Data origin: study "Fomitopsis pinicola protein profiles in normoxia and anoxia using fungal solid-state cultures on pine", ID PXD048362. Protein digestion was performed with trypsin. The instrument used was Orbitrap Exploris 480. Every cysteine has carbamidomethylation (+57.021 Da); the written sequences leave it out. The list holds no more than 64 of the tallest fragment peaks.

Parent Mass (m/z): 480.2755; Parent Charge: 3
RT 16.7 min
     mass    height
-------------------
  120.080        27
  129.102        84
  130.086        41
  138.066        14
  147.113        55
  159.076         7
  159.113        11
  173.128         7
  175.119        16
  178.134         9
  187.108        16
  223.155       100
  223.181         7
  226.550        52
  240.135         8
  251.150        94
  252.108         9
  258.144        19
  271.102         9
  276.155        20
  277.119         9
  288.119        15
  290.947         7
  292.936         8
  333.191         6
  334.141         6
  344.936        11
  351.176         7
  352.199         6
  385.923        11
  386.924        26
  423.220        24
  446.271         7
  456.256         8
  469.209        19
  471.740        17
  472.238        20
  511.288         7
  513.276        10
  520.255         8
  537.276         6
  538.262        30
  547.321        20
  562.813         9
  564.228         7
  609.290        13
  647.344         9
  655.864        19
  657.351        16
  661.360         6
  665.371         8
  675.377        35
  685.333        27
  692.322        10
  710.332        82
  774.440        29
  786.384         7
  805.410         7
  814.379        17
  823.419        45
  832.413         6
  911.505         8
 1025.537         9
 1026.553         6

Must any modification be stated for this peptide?
No modification to report.

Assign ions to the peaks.
175.119 [y1 +R], 446.271 [y4 +SLA], 547.321 [y5 +T], 675.377 [y6 +Q], 774.440 [y7 +V], 911.505 [y8 +H], 456.256 [y8 2+], 1025.537 [y9 +N], 513.276 [y9 2+], 562.813 [y10 2+ +V], 655.864 [y12 2+ +SV], 665.371 [b6], 333.191 [b6 2+], 647.344 [y12-NH3 2+], 511.288 [b5-NH3]

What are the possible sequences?
KSVVNHVQTSLAR
Confidence in the match: 0.99
Alternatives: -